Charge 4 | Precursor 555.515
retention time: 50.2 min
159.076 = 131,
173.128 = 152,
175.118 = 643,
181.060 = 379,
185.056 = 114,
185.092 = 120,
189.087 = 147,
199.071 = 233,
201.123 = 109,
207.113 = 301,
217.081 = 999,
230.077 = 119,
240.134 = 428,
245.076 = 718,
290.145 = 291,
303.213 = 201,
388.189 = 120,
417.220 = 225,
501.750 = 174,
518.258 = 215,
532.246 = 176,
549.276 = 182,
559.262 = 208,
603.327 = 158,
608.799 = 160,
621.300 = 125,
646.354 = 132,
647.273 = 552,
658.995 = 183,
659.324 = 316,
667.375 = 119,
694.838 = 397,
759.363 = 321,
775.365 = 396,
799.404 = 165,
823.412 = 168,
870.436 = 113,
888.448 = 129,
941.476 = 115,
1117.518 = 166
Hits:
  DEISEKQ[+0.9840]ATVDNLKDDNQR (firm)
Elemental formula: C89H147N27O39
Theoretical neutral mass: 2218.0349 Da
Precursor neutral mass: 2218.031 Da
Ion assignments:
internal-IS-CO 173.128
y1 175.118
internal-IS 201.123
a2 217.081
internal-DN 230.077
b2 245.076
y6(2+) 388.189
y3 417.220
y8(2+) 501.750
y4 532.246
y14(3+) 549.276
y9(2+) 559.262
y10(2+) 608.799
y16(3+) 621.300
y5 647.273
y17(3+) 658.995
y11(2+) 659.324
y12(2+) 694.838
y13(2+) 759.363
y6 775.365
y14(2+) 823.412
y7-H2O 870.436
y7 888.448
y9 1117.518

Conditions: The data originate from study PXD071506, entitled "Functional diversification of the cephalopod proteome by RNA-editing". Species listed for the study: Homo sapiens and Doryteuthis pealeii. Proteolysis: trypsin. Mass spectrometer Orbitrap Exploris 480, fragmentation HCD.